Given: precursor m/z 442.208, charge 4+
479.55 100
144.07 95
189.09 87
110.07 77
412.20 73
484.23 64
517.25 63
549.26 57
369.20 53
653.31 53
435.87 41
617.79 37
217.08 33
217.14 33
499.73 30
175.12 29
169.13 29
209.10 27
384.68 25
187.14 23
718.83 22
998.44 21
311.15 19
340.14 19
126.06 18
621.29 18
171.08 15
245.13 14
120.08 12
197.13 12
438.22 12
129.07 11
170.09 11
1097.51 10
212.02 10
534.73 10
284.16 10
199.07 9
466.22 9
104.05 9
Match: DTIMAHVTEFHN(deam)GHR
Confidence in the match: 99%
Modifications: deamidation on N12 | Formula: C75H112N24O24S | Theoretical neutral mass: 1764.8002 Da | Share of listed intensity explained: 76% | Backbone bonds with an ion: 10 of 14 | Organism: Homo sapiens
Peak labels: 104.05 = imm(M); 110.07 = imm(H); 120.08 = imm(F); 175.12 = y1; 189.09 = a2; 199.07 = b2-H2O; 209.10 = internal-AH; 217.08 = b2; 217.14 = internal-IM-CO; 245.13 = internal-IM; 311.15 = y5^2; 340.14 = internal-MAH; 369.20 = y3; 384.68 = y6^2; 412.20 = y10^3; 435.87 = y11^3; 466.22 = y4-H2O; 479.55 = y12^3; 484.23 = y4; 517.25 = y13^3; 549.26 = y9^2; 617.79 = y10^2; 621.29 = y5; 653.31 = y11^2; 718.83 = y12^2; 1097.51 = y9

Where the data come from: The origin of the sample is Homo sapiens. Experimental condition: strain: U2OS; material: cells; method: Q Exactive HF; fraction: F2. Cleavage enzyme: trypsin. MS2 fragmentation method: HCD.